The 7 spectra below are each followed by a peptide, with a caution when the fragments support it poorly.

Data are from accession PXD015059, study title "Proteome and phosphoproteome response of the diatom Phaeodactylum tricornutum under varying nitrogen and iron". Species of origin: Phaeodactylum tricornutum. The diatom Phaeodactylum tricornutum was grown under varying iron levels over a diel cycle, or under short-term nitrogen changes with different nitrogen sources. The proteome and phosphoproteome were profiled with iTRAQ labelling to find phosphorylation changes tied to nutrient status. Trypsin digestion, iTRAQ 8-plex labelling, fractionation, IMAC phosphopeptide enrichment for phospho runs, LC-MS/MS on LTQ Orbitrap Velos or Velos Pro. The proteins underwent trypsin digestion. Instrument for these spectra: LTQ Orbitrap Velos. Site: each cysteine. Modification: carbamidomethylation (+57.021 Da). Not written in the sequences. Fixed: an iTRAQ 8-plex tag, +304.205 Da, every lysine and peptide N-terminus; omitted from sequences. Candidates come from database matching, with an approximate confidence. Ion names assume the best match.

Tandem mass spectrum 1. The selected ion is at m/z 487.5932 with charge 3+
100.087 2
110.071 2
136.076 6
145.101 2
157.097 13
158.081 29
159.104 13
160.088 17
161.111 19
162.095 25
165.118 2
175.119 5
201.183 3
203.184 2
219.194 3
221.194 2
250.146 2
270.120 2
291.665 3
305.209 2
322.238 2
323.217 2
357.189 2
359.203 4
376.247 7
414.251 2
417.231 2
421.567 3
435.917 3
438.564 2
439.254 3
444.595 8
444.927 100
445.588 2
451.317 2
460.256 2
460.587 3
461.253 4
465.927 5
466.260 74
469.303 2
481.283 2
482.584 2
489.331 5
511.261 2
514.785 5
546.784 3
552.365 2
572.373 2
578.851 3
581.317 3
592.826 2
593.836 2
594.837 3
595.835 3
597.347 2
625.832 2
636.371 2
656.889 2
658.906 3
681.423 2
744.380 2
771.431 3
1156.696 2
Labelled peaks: 175.119: y1 | 359.203: y3 | 376.247: b1 | 489.331: b2 | 636.371: b3 | 572.373: b3-CH4SO | 466.260: prec-CH4SO 3+ | 136.076: Y immonium
Shortlist:
1. ALM[+15.9949]YM[+15.9949]RPSR: about even, 40%
Neutral mass: 1459.758 Da

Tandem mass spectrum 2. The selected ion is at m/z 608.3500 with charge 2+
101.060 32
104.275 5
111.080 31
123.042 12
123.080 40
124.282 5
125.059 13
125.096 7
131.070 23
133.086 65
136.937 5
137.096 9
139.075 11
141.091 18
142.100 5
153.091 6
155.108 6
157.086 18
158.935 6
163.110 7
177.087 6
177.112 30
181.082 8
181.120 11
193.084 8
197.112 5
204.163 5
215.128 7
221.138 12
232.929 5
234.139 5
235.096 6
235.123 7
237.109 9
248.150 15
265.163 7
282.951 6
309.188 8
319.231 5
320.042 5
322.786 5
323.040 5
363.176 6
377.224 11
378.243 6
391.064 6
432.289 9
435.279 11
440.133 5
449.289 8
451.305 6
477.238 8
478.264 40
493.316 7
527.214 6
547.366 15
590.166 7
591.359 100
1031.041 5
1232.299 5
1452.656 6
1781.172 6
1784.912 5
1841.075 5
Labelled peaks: nothing assigned
Shortlist: unidentified
Neutral mass: 1214.685 Da

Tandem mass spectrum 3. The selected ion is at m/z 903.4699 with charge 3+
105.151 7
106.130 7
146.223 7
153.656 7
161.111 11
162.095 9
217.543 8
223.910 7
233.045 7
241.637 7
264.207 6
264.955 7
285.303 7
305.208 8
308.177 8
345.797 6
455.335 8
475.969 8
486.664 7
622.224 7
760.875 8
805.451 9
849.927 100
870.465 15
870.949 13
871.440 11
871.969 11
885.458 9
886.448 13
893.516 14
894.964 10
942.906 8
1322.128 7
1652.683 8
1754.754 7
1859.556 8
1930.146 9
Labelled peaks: nothing assigned
Shortlist: no confident match
Neutral mass: 2707.388 Da

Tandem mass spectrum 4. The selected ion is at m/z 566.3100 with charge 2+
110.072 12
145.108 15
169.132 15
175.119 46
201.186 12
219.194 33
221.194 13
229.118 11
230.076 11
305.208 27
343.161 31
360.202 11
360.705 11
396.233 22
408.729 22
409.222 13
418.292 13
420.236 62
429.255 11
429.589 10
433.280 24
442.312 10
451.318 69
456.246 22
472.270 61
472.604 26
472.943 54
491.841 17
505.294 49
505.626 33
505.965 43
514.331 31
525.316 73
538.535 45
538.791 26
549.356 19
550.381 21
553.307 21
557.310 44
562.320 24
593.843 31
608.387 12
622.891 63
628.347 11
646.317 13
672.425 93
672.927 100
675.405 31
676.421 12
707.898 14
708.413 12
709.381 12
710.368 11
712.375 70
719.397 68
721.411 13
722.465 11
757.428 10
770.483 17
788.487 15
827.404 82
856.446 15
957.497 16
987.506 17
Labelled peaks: 175.119: y1 | 712.375: y6 | 420.236: b1 | 562.320: b3 | 709.381: b4 | 856.446: b5 | 957.497: b6 | 557.310: prec-H2O 2+
Shortlist:
1. DAAFFTR: about even, 60%
Neutral mass: 1130.605 Da

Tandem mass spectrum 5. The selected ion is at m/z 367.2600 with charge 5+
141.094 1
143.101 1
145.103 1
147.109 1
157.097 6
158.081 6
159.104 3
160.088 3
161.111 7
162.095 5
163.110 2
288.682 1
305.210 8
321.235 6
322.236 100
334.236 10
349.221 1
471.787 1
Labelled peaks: nothing assigned
Shortlist: unknown
Neutral mass: 1831.264 Da

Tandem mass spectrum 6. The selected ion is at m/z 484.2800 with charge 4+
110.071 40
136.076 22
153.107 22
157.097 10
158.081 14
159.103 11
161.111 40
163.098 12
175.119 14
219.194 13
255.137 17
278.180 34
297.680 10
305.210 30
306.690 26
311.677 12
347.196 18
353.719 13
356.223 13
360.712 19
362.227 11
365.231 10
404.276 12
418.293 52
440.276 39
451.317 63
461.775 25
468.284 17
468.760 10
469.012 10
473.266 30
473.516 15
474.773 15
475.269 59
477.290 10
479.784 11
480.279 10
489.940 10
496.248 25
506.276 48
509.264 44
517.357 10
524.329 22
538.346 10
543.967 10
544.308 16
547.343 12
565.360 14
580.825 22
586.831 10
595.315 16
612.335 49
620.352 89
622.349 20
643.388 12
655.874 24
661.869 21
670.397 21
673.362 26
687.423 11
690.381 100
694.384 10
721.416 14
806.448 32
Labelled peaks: 451.317: y1 | 612.335: y7 2+ | 661.869: y8 2+ | 690.381: y9 2+ | 506.276: y10 3+ | 418.293: b1 | 278.180: b2 2+ | 306.690: b3 2+ | 356.223: b4 2+ | 440.276: b6-H2O 2+ | 479.784: prec-H2O 4+ | 110.071: H immonium | 305.210: tag ion
Shortlist:
1. IHGVSVWDREK: less likely, 35%
Neutral mass: 1933.091 Da

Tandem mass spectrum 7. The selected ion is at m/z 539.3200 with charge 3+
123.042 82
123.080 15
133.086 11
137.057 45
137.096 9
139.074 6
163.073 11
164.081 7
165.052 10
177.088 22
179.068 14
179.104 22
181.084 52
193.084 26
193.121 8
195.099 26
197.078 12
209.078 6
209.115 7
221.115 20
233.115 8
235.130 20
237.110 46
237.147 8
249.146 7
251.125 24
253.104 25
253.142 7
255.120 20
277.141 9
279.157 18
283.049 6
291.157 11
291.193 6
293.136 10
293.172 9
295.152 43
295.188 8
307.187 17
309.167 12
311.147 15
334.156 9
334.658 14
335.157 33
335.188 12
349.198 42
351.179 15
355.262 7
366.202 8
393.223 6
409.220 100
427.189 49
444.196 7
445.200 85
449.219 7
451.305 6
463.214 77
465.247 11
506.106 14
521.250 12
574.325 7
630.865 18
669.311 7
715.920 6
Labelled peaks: nothing assigned
Shortlist: not identified
Neutral mass: 1614.938 Da